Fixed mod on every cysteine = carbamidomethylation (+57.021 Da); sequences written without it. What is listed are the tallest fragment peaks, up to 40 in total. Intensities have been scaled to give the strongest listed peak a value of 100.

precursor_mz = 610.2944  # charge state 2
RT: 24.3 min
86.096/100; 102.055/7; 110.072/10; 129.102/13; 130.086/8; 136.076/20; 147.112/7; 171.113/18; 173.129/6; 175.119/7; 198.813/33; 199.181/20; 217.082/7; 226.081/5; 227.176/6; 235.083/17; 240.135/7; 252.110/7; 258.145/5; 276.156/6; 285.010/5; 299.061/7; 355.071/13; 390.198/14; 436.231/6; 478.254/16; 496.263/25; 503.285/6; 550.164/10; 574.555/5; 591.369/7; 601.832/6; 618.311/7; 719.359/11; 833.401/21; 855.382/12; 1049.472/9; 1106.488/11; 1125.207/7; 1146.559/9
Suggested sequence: LGSENTDLNEK 0.99
PTMs: none; Elemental formula: C49H82N14O22; Calculated monoisotopic mass: 1218.5728 Da; Error: +1.2 ppm; Cleavages seen: 10 of 10; Observed mass: 1218.574 Da
Matched peaks:
- y1 +K, 147.112
- y2 +E, 276.156
- y3 +N, 390.198
- y4 +L, 503.285
- y5 +D, 618.311
- y6 +T, 719.359
- y7 +N, 833.401
- y9 +SE, 1049.472
- y10 +G, 1106.488
- b2 +LG, 171.113
- b3 +S, 258.145
- y1-H2O, 129.102
- y1-NH3, 130.086
- b3-H2O, 240.135
- internal SE, 217.082
- Imm-L/I, 86.096
- Imm-E, 102.055

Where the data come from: The biological material was derived from Schistosoma mansoni. Conditions of this sample: material: esophageal fragment; time: adult, 45 days after mouse infection. Cleavage enzyme: trypsin.